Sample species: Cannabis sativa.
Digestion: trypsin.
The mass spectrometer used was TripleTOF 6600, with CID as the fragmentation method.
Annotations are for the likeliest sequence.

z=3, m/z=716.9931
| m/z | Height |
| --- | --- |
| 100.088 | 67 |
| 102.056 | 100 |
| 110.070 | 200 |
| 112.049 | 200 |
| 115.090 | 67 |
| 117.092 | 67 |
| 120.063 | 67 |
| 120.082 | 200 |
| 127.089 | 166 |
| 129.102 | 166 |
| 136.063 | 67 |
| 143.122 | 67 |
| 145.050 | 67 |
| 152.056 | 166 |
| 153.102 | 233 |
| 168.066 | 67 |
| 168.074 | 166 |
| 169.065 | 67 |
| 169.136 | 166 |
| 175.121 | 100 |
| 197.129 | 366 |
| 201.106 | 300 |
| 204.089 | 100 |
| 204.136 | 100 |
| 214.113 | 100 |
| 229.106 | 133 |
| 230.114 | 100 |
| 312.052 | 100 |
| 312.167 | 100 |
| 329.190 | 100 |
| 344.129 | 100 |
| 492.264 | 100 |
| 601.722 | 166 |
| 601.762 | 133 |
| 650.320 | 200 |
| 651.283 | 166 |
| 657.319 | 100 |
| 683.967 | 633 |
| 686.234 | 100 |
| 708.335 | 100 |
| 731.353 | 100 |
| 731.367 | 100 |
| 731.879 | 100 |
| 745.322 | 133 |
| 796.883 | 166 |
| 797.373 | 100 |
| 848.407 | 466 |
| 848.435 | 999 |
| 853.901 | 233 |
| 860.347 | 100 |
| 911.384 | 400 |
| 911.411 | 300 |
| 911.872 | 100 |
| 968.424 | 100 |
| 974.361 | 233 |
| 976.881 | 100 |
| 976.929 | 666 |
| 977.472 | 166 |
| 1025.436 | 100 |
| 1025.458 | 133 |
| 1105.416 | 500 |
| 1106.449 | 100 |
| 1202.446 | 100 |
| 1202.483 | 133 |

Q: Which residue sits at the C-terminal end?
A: R, that is, arginine.

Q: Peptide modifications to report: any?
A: The answer is no.

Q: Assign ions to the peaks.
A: 169.136 is a2 | 175.121 is y1 | 197.129 is b2 | 312.167 is y3-NH3 | 329.190 is y3 | 344.129 is PMD internal | 492.264 is y4 | 650.320 is y6 | 651.283 is b11^2+ | 731.353 is y13^2+ | 796.883 is y14^2+ | 848.435 is y8 | 853.901 is y15^2+ | 911.411 is y16^2+ | 968.424 is y17-NH3^2+ | 976.929 is y17^2+ | 1025.458 is y18^2+

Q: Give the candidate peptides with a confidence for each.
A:
  VPMDNMNMRPDPTTGYPGR, probability 99%

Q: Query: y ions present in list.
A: y1, y3, y4, y6, y8, y13, y14, y15, y16, y17 and y18.

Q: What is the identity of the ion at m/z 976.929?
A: m/z 976.929 is assigned as y17^2+, that is, the last 17 residues (MDNMNMRPDPTTGYPGR), charge 2+.

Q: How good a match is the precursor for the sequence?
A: The m/z calculates to 716.9923, so the error is +1.1 ppm.